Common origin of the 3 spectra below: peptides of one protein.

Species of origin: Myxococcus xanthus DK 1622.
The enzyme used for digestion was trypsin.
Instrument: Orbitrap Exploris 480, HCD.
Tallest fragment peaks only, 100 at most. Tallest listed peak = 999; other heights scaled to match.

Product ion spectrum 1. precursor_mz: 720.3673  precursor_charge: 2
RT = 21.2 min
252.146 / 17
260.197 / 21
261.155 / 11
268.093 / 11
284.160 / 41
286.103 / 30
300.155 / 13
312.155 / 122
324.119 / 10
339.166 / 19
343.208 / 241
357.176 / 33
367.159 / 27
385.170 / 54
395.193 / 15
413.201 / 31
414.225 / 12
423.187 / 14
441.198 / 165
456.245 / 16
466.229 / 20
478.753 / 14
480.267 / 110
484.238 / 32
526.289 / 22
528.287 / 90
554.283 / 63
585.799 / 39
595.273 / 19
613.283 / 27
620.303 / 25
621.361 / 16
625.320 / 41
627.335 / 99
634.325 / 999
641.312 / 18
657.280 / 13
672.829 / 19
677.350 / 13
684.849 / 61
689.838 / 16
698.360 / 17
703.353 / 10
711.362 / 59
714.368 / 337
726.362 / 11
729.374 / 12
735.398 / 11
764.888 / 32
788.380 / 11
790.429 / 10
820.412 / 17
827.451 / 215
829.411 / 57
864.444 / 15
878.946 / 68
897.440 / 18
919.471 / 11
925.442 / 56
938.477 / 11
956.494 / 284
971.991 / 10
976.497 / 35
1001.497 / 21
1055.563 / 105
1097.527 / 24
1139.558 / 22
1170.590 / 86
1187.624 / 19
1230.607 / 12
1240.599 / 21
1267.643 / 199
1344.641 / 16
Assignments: {"int(PDV)": 312.155, "y3": 343.208, "a4": 357.176, "b4-H2O": 367.159, "b4": 385.170, "int(TPDV)": 413.201, "y7(2+)": 414.225, "int(PDVE)": 441.198, "a5": 456.245, "b5-H2O": 466.229, "y8(2+)": 478.753, "y4": 480.267, "b5": 484.238, "y9(2+)": 528.287, "int(PDVEI)": 554.283, "y10(2+)": 585.799, "b6-H2O": 595.273, "b6": 613.283, "y11-H2O(2+)": 625.320, "y5": 627.335, "y11(2+)": 634.325, "int(PDVEIS)": 641.312, "y12(2+)": 684.849, "p-H2O(2+)": 711.362, "y6": 714.368, "b7": 726.362, "y7": 827.451, "y8-H2O": 938.477, "y8": 956.494, "y9": 1055.563, "b10": 1097.527, "y10": 1170.590, "y11": 1267.643}
Hits:
#1 ATPDVEISFHPAR (99%)
Another precursor seems to contribute: SLTYGELSTEVNK, 2+, precursor 720.86. Ions: y2 261.155, y6 677.350, y7 790.429, y8 919.471, y9 976.497, y10 1139.558, y11 1240.599

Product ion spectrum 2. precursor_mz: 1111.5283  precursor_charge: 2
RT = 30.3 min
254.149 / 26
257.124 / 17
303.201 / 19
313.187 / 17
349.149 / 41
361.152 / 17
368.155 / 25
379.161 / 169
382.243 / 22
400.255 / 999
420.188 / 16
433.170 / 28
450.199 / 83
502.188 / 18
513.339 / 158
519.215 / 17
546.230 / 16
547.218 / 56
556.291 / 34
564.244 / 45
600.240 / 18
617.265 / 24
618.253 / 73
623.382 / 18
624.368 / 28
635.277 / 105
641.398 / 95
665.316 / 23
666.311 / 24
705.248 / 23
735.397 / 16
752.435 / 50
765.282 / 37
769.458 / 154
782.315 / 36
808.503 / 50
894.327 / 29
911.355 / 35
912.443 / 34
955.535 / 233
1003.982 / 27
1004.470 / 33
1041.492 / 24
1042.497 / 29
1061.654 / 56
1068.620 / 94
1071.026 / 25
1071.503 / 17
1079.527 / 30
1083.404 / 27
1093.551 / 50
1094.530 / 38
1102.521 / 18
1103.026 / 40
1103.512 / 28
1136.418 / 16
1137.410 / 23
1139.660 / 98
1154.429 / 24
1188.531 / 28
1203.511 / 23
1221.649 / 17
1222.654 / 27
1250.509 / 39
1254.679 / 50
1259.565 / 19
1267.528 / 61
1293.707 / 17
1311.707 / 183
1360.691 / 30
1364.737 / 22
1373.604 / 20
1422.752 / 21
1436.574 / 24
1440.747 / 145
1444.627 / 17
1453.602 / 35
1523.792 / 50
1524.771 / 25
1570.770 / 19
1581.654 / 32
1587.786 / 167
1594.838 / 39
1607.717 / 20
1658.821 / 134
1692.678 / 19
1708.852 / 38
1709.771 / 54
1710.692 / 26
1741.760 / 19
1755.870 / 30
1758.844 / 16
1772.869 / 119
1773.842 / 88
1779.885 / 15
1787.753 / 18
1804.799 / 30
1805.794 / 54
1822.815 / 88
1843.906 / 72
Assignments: {"int(PVG)": 254.149, "int(QQ)": 257.124, "y3": 303.201, "int(YAN)": 349.149, "b3-H2O": 361.152, "b3": 379.161, "y4-H2O": 382.243, "y4": 400.255, "int(YANA)": 420.188, "b4-NH3": 433.170, "b4": 450.199, "y5": 513.339, "b5-H2O": 546.230, "b5-NH3": 547.218, "int(LWQQ)": 556.291, "b5": 564.244, "b6-H2O": 617.265, "b6-NH3": 618.253, "y6-NH3": 624.368, "b6": 635.277, "y6": 641.398, "y7-NH3": 752.435, "b7-NH3": 765.282, "y7": 769.458, "b7": 782.315, "b8-NH3": 894.327, "b8": 911.355, "y8": 955.535, "y18(2+)": 1003.982, "y9": 1068.620, "p-CH4SO(2+)": 1079.527, "b10": 1083.404, "p-H2O(2+)": 1102.521, "p-NH3(2+)": 1103.026, "b11-NH3": 1137.410, "y10": 1139.660, "b11": 1154.429, "b12-NH3": 1250.509, "y11": 1254.679, "b12": 1267.528, "y12-H2O": 1293.707, "y12": 1311.707, "y13-H2O": 1422.752, "b13-NH3": 1436.574, "y13": 1440.747, "b13": 1453.602, "y14-CH4SO": 1523.792, "y14-NH3": 1570.770, "b14": 1581.654, "y14": 1587.786, "y15": 1658.821, "b15-NH3": 1692.678, "y16": 1772.869, "b16-H2O": 1804.799, "b16-NH3": 1805.794, "b16": 1822.815, "y17": 1843.906}
Hits:
#1 SQYANAM[Oxidation]EGDALWQQLPVGK (98%)

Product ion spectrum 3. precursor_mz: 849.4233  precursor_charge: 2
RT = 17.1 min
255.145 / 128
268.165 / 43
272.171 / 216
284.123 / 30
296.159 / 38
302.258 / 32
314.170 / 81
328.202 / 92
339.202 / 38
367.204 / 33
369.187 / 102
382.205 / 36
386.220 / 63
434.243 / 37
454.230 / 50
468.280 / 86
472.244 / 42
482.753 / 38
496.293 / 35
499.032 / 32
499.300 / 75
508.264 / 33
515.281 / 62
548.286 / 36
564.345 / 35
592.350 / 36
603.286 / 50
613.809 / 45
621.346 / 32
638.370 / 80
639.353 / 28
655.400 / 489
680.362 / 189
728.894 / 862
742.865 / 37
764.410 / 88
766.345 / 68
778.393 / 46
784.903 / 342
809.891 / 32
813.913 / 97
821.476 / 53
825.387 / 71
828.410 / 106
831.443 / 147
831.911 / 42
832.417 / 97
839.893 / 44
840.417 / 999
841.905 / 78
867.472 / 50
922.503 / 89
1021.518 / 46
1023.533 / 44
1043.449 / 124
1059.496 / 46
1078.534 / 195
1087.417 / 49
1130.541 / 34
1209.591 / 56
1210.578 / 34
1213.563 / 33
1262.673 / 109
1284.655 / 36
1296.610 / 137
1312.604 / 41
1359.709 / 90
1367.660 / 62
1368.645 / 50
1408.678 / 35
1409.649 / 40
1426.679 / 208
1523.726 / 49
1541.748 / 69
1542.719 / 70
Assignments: {"y2-NH3": 255.145, "y2": 272.171, "b3-H2O": 296.159, "b3": 314.170, "b4-H2O": 367.204, "y3-NH3": 369.187, "y3": 386.220, "b5-H2O": 454.230, "b5": 472.244, "y8-NH3(2+)": 482.753, "y4": 499.300, "y10(2+)": 548.286, "b6": 603.286, "y11(2+)": 613.809, "y5-NH3": 638.370, "y5": 655.400, "y15(2+)": 784.903, "p-H2O(2+)": 840.417, "y7": 867.472, "y9-NH3": 1021.518, "b11": 1043.449, "y10-NH3": 1078.534, "y11-NH3": 1209.591, "y12-NH3": 1296.610, "y13-NH3": 1367.660, "b14-H2O": 1408.678, "b14-NH3": 1409.649, "b14": 1426.679, "b15": 1523.726}
Hits:
#1 EALASMGGNPDRINPR (99%)

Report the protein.
Aconitate hydratase (acnA, Q1DCK3).

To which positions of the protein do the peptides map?
ATPDVEISFHPAR (71-83), EALASMGGNPDRINPR (103-118), SQYANAMEGDALWQQLPVGK (625-644).

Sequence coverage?
Residue count: 49 covered of 909 total (5%).